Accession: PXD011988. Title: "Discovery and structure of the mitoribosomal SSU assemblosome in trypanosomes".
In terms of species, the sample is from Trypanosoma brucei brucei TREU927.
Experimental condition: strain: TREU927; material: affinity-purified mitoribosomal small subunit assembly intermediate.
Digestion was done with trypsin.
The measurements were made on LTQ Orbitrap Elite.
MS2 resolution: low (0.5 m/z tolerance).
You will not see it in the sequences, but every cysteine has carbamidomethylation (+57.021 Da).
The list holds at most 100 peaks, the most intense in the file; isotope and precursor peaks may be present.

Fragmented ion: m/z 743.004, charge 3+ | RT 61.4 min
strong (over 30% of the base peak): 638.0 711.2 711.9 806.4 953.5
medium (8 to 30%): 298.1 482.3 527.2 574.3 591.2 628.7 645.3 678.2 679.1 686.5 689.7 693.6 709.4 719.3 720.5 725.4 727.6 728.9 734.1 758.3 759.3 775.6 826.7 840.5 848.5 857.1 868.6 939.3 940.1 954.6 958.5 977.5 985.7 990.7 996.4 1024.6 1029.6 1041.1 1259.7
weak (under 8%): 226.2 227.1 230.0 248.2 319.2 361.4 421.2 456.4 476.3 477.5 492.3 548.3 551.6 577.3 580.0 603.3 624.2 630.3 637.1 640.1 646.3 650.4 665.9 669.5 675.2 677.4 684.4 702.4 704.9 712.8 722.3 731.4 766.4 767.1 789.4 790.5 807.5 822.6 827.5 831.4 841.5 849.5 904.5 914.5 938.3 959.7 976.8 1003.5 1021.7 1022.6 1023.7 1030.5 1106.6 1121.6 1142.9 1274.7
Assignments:
ion	m/z
y2	248.2
y3	361.4
b3	421.2
y4	476.3
b4	492.3
y5-NH3	574.3
y5	591.2
y11(2+)	638.0
b5	678.2
y12(2+)	711.2
y6	719.3
y6 iso1	720.5
y13(2+)	775.6
b6	806.4
b6 iso1	807.5
y7-NH3	831.4
y7	848.5
y7 iso1	849.5
y14(2+)	868.6
b7	953.5
b7 iso1	954.6
y8	977.5
y16(2+)	985.7
b16(2+)	990.7
b17(2+)	1041.1
y9	1106.6
b9	1121.6
y11	1274.7
Peptide call: WAYAWQFPAEEEQDDITK [0.99]
Modified residues: none; Formula: C103H139N23O33; Theoretical neutral mass: 2225.9906 Da; Intensity explained: 41%; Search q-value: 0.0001; Protein's organism: Trypanosoma brucei